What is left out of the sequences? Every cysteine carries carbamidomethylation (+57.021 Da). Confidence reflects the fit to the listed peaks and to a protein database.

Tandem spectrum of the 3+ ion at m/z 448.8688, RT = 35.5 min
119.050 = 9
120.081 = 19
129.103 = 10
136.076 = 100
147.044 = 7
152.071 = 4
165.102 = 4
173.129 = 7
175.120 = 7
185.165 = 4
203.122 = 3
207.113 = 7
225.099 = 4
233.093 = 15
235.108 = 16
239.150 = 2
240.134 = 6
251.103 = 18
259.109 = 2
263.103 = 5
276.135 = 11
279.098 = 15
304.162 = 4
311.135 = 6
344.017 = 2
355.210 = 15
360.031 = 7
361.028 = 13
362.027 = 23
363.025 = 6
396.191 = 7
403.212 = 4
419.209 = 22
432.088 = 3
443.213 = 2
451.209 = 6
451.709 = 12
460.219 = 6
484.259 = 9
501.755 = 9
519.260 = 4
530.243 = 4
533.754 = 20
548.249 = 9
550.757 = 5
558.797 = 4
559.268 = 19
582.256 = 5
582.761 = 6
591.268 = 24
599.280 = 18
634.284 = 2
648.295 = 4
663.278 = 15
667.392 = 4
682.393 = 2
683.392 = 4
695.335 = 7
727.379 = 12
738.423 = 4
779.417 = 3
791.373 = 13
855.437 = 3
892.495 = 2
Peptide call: YDFQKDEPM[Oxidation]R
Confidence: 99%
Molecular formula: C58H85N15O20S | Theoretical neutral mass: 1343.5816 Da | Precursor error: +2.2 ppm | From protein: Long-chain fatty acid transport protein 6 (SLC27A6, Q9Y2P4) | Precursor neutral mass: 1343.585 Da | Stretches of unproven order: P8-M9
Peak annotations:
120.081: immonium F
136.076: immonium Y
175.120: y1
235.108: DF-CO internal
251.103: a2
263.103: DF internal
276.135: FQ internal
279.098: b2
355.210: y3-CH4SO
396.191: y6²⁺
419.209: y3
451.709: y7-NH3²⁺
460.219: y7²⁺
501.755: y8-CH4SO²⁺
519.260: DFQK internal
530.243: y4-H2O
533.754: y8²⁺
548.249: y4
559.268: y9-CH4SO²⁺
591.268: y9²⁺
599.280: y5-CH4SO
663.278: y5
727.379: y6-CH4SO
791.373: y6
855.437: y7-CH4SO

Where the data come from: This one is from Homo sapiens. Peptides were generated by digestion with trypsin. Spectra were acquired by HCD fragmentation.